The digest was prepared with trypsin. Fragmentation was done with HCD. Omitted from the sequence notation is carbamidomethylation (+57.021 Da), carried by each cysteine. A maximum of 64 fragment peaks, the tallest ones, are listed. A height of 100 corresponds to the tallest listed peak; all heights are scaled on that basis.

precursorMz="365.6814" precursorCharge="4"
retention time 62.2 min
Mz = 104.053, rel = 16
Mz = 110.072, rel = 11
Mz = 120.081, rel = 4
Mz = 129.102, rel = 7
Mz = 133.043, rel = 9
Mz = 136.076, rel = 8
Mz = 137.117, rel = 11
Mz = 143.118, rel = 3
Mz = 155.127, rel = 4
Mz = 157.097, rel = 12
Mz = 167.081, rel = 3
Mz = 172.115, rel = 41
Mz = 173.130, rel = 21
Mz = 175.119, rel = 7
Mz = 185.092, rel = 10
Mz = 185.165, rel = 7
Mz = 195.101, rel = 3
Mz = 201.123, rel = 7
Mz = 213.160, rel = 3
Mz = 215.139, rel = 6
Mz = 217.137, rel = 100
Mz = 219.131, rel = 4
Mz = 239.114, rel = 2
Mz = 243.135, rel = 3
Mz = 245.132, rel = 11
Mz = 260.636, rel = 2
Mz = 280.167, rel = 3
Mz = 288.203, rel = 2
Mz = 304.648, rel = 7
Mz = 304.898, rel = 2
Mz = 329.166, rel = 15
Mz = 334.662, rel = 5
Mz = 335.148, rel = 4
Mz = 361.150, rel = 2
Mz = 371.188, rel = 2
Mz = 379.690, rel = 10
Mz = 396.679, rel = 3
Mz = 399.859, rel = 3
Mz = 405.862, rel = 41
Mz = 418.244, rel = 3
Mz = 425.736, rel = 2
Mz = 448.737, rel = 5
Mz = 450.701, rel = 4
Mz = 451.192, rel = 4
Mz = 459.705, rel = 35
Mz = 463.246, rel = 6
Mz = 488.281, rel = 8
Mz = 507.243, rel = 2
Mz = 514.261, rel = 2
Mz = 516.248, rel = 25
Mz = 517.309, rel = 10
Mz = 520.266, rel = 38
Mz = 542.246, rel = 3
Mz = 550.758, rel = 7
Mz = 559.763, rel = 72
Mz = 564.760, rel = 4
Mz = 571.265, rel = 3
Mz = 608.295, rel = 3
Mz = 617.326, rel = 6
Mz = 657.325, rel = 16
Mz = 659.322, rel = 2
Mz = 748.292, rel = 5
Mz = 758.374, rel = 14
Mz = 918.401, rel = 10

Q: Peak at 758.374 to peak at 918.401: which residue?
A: The spacing of 160.027 matches cysteine (C) with carbamidomethylation, whose residue mass is 160.031.

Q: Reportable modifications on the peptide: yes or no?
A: Modifications to report: none.

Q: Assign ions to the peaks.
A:
175.12  y1
335.15  y2
463.25  y3
520.27  y4
260.64  y4^2
657.33  y5
329.17  y5^2
758.37  y6
379.69  y6^2
918.40  y7
459.71  y7^2
516.25  y8^2
559.76  y9^2
608.30  y10^2
405.86  y10^3
304.65  y10^4
245.13  b2
450.70  y7-H2O^2
451.19  y7-NH3^2
507.24  y8-H2O^2
550.76  y9-H2O^2
217.14  a2
157.10  internal-PS-CO
167.08  internal-PS-H2O
173.13  internal-SL-CO
185.09  internal-PS
201.12  internal-SL
239.11  internal-TH
104.05  M immonium
110.07  H immonium
133.04  C(cam) immonium
304.90  y10^4 M+1

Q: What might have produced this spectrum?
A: MIPSLCTHGKCR (99%)